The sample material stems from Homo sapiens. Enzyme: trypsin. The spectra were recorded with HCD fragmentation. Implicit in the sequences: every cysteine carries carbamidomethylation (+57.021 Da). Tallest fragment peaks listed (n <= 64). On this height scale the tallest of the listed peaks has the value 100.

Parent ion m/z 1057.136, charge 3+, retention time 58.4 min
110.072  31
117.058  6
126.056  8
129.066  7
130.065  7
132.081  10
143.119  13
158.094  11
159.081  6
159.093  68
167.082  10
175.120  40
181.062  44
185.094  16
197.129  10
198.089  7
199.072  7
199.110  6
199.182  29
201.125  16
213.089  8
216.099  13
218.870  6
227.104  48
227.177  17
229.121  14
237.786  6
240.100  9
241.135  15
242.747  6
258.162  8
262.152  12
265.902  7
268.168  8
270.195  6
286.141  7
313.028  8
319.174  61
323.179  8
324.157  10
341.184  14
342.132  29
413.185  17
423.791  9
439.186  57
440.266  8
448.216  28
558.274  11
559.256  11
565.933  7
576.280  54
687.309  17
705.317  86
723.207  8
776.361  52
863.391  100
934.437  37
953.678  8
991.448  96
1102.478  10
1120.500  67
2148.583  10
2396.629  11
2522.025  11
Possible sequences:
#1 LLQPPEDPDEDSDSPEWVEGASAEQEGSR - 90%
Modifications: none
Elemental formula: C132H197N35O56
Backbone bonds with an ion: 12 of 28
Taxon: Homo sapiens
Observed mass: 3168.386 Da
Order not fixed by the main ion series: Q3-V18
Ion assignments: 129.066: internal GA, 158.094: y1-NH3, 159.093: imm(W), 167.082: internal SP-H2O, 175.120: y1, 185.094: internal SP, 199.110: internal PE-CO, 199.182: a2, 201.125: internal VE-CO, 213.089: internal DP, 216.099: y4-NH3^2, 227.104: internal PE, 227.177: b2, 229.121: internal VE, 262.152: y2, 286.141: internal VEG, 319.174: y3, 324.157: internal PPE, 342.132: internal PED, 413.185: internal PEW, 439.186: internal PPED, 448.216: y4, 558.274: y5-H2O, 559.256: y5-NH3, 576.280: y5, 687.309: y6-H2O, 705.317: y6, 776.361: y7, 863.391: y8, 934.437: y9, 991.448: y10, 1102.478: y11-H2O, 1120.500: y11